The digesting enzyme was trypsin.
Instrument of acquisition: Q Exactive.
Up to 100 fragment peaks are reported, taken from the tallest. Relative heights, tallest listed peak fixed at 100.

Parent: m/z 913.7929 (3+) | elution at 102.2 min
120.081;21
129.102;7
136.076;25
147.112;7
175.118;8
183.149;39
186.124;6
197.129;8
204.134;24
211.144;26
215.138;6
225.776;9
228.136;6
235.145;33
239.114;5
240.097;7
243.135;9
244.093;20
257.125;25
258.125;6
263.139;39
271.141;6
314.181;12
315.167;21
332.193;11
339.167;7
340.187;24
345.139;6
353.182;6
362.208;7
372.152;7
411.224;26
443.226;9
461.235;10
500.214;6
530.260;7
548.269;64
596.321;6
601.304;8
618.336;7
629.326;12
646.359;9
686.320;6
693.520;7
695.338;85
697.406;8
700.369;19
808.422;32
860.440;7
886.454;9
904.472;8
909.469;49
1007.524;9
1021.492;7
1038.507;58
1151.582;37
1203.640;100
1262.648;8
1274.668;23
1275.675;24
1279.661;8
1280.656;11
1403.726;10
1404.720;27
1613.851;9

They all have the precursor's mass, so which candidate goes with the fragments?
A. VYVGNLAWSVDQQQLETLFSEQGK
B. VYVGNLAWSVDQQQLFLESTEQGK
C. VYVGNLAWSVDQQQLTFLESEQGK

A
b and y ions with a match: 13 for A, 10 for B and 11 for C.

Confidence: 99%
Fragment annotation: 120.081 Imm-F; 129.102 y1-H2O; 136.076 Imm-Y; 147.112 y1; 186.124 y2-H2O; 197.129 internal TL-H2O; 204.134 y2; 215.138 internal TL; 228.136 internal NL; 235.145 a2; 243.135 internal LE; 244.093 internal DQ; 257.125 internal QQ; 258.125 internal AW; 263.139 b2; 271.141 internal VGN; 314.181 y3-H2O; 315.167 y3-NH3; 332.193 y3; 339.167 y6-H2O++; 345.139 internal SEQ; 362.208 b3; 372.152 internal DQQ; 443.226 y4-H2O; 461.235 y4; 500.214 internal DQQQ; 530.260 y5-H2O; 548.269 y5; 629.326 b6-NH3; 646.359 b6; 695.338 y6; 700.369 b7-NH3; 808.422 y7; 886.454 b8-NH3; 909.469 y8; 1021.492 y9-NH3; 1038.507 y9; 1279.661 y11; 1280.656 y11 13C